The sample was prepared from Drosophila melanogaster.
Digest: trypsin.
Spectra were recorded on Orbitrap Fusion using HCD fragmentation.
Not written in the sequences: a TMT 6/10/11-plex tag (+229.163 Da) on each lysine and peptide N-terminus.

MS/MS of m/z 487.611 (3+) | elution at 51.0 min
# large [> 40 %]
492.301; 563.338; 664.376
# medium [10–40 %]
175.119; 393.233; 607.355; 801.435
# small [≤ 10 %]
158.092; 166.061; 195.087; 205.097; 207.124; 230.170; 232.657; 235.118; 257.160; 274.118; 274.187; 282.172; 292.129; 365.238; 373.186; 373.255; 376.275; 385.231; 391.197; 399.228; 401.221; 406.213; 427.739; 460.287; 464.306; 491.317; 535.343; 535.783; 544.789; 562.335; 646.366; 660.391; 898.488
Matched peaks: 175.119 -> y(1)+; 274.187 -> y(2)+; 373.255 -> y(3)+; 460.287 -> y(4)+; 607.355 -> y(5)+; 664.376 -> y(6)+; 801.435 -> y(7)+; 401.221 -> y(7)++; 898.488 -> y(8)+; 393.233 -> b(1)+; 492.301 -> b(2)+; 563.338 -> b(3)+; 660.391 -> b(4)+; 399.228 -> b(5)++; 427.739 -> b(6)++; 544.789 -> b(8)++; 158.092 -> y(1)-NH3+; 257.160 -> y(2)-NH3+; 646.366 -> y(6)-H2O+; 535.783 -> b(8)-H2O++; 365.238 -> a(1)+; 464.306 -> a(2)+; 535.343 -> a(3)+; 195.087 -> internal HG; 205.097 -> internal GF; 207.124 -> internal PH-CO; 235.118 -> internal PH; 274.118 -> internal GFS-H2O; 292.129 -> internal GFS; 391.197 -> internal GFSV; 230.170 -> tag ion
Likeliest peptide: YVAPHGFSVVR
Confidence: high, 99%
Also possible: nothing close
Calculated monoisotopic mass: 1459.8139 Da
Share of listed intensity explained: 93%
Source protein: Methionine aminopeptidase (MAP1A, Q9VC48)
Position in protein: 266-276
Species: Drosophila melanogaster
Precursor neutral mass: 1459.811 Da